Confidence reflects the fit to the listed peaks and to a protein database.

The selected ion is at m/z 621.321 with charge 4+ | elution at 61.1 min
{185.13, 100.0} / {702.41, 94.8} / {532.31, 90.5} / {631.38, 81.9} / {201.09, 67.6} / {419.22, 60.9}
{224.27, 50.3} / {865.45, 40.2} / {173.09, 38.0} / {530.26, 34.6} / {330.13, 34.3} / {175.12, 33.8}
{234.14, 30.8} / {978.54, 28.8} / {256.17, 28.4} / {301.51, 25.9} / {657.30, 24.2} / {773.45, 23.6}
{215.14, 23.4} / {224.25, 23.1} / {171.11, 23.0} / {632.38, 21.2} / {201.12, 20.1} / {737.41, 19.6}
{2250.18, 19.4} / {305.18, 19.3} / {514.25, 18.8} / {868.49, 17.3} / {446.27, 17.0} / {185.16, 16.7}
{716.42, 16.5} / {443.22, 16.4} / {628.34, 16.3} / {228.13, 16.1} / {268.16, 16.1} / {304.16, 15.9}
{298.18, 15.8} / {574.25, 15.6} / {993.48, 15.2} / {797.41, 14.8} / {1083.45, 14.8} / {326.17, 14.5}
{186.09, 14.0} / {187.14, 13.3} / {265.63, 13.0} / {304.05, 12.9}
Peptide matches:
1. ALAEELTTLVHGADQC[Carbamidomethyl]AAVINASK - 90%
Calculated mass: 2481.2533 Da; Bond coverage: 10 of 23; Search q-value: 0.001; Protein: Tyrosine--tRNA ligase (tyrS, A0ABY6I6N4); Organism: Streptomyces peucetius; Observed mass: 2481.255 Da; Order taken from the database: A1-L2, L6-C16, S23-K24
Assigned peaks: [(171.11, "internal-AV"), (173.09, "internal-AE-CO"), (185.13, "b2"), (186.09, "internal-NA"), (187.14, "internal-LT-CO"), (201.09, "internal-AE"), (215.14, "internal-LT"), (228.13, "internal-IN"), (234.14, "y2"), (256.17, "b3"), (305.18, "y3"), (330.13, "internal-AEE"), (419.22, "y4"), (514.25, "b5"), (532.31, "y5"), (631.38, "y6"), (702.41, "y7"), (773.45, "y8")]

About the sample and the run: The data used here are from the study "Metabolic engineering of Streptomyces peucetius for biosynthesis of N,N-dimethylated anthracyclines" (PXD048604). This sample is of Streptomyces peucetius subsp. caesius origin. Proteolysis was carried out with trypsin. Data were collected with HCD fragmentation on Q Exactive HF.